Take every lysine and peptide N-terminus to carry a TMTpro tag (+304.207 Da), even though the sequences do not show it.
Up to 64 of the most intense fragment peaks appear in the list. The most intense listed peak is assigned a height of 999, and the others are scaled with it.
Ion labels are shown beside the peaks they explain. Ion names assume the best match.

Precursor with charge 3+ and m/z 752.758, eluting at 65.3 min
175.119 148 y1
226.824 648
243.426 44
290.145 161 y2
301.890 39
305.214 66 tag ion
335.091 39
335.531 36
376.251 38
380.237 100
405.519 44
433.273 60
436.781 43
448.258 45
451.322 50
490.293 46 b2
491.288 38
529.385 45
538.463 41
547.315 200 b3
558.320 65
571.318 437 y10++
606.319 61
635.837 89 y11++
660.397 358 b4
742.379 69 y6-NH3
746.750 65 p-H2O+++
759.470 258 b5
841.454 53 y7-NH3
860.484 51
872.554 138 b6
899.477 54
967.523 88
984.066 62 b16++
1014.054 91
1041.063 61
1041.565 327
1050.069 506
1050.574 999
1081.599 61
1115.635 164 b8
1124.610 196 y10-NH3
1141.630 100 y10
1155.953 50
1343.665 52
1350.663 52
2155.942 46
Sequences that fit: {"GQGIVLNEPSVVAIRQ[Deamidated]DR": "95%"}
Matched intensity: 40%; Bonds covered: 9 of 17; Observed mass: 2255.252 Da; Order not fixed by the main ion series: G1-Q2, P9-Q16

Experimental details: The proteins had been digested by trypsin. Mass spectrometer used: Orbitrap Fusion Lumos.